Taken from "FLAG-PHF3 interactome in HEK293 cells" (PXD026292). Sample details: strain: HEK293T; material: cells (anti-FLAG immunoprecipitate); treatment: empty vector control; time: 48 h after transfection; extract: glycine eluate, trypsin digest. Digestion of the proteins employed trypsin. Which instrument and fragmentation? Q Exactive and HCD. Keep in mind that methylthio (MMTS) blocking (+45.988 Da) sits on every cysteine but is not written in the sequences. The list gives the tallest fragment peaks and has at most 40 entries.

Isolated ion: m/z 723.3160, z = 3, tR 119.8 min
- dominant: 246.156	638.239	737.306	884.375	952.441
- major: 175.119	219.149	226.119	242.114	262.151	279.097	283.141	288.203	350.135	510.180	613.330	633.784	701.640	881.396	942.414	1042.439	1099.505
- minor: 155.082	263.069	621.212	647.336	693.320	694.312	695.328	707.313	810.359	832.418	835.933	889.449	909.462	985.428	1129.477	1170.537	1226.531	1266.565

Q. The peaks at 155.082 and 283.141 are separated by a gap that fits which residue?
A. Measured gap 128.059 versus residue mass 128.059: a match to glutamine (Q).

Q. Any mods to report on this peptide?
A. Yes, this peptide carries oxidation on M7.

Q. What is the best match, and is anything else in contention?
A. GPQLFHM[Oxidation]DPSGTFVQCDAR (99%)

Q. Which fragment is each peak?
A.
mz,ion
175.119,y1 +R
246.156,y2 +A
510.180,y4 +CD
638.239,y5 +Q
737.306,y6 +V
884.375,y7 +F
985.428,y8 +T
1042.439,y9 +G
1129.477,y10 +S
1226.531,y11 +P
155.082,b2 +GP
283.141,b3 +Q
942.414,b8
621.212,y5-NH3
810.359,b7-NH3
1266.565,b12-H2O
633.784,b12-H2O++
707.313,b13-H2O++
226.119,internal-PQ
242.114,internal-PSG
263.069,internal-M[Oxidation]D

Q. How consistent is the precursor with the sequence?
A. The m/z should be 723.3168 in theory, so the error is -1.1 ppm.